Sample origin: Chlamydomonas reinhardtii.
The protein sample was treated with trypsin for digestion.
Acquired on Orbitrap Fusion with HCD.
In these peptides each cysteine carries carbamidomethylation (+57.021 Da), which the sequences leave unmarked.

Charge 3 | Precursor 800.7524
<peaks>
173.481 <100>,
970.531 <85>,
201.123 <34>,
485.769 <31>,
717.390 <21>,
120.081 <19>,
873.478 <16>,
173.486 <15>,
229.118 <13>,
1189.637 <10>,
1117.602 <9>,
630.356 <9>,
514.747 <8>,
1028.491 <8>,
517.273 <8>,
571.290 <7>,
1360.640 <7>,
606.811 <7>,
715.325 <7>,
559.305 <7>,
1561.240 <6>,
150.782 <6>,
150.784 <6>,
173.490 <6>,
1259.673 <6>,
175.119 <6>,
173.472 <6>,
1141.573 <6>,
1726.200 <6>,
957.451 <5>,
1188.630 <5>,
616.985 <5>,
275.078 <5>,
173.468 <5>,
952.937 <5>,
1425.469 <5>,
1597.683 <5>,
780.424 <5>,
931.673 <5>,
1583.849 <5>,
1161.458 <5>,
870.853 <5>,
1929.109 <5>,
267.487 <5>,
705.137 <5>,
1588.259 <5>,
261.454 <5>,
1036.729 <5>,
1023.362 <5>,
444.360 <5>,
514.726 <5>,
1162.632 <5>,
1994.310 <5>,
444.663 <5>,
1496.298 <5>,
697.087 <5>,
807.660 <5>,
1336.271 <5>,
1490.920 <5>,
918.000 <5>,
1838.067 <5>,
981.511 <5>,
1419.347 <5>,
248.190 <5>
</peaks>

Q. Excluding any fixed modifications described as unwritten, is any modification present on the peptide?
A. Nope.

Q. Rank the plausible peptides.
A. {"DISEAQALEALAAFPGVSIINDR": "very high"}

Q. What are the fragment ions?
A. 120.081 F immonium | 175.119 y1+ | 201.123 a2+ | 229.118 b2+ | 485.769 y9++ | 517.273 y4+ | 559.305 y10++ | 630.356 y5+ | 715.325 b7+ | 717.390 y6+ | 873.478 y8+ | 957.451 b9+ | 970.531 y9+ | 1028.491 b10+ | 1117.602 y10+ | 1141.573 b11+ | 1188.630 y11+ | 1259.673 y12+